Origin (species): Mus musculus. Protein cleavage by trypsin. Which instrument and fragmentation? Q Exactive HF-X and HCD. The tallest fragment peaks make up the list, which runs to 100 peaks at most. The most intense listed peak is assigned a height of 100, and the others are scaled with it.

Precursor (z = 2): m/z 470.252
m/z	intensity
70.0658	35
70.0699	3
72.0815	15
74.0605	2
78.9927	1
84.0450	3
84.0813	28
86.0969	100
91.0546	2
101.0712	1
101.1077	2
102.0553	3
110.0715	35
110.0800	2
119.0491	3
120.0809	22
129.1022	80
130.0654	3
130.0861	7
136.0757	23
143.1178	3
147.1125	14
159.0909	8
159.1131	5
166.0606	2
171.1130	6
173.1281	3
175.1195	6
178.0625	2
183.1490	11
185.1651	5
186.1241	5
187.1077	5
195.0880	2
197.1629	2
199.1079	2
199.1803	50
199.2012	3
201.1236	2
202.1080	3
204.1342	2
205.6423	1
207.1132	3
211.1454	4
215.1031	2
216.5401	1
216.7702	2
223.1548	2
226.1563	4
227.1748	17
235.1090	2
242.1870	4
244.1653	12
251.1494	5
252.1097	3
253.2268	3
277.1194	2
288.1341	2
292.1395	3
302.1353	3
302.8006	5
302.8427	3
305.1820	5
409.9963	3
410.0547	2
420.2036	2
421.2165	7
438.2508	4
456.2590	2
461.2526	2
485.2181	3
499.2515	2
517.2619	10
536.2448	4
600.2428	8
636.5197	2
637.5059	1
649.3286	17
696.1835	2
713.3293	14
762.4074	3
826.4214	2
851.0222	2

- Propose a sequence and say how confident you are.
  LLLDM[Oxidation]YR
Probability correct: 95%

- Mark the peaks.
  175.1195 is y1 +R, 485.2181 is y3 +M[Oxidation]Y, 600.2428 is y4 +D, 713.3293 is y5 +L, 826.4214 is y6 +L, 227.1748 is b2 +LL, 421.2165 is y3-CH4SO, 536.2448 is y4-CH4SO, 649.3286 is y5-CH4SO, 199.1803 is a2, 438.2508 is parent-CH4SO^2+, 461.2526 is parent-H2O^2+, 86.0969 is imm(L/I), 136.0757 is imm(Y)

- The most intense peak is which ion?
  Assignment for m/z 86.0969: imm(L/I), i.e. the immonium ion of leucine or isoleucine.

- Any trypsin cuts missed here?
  None were missed.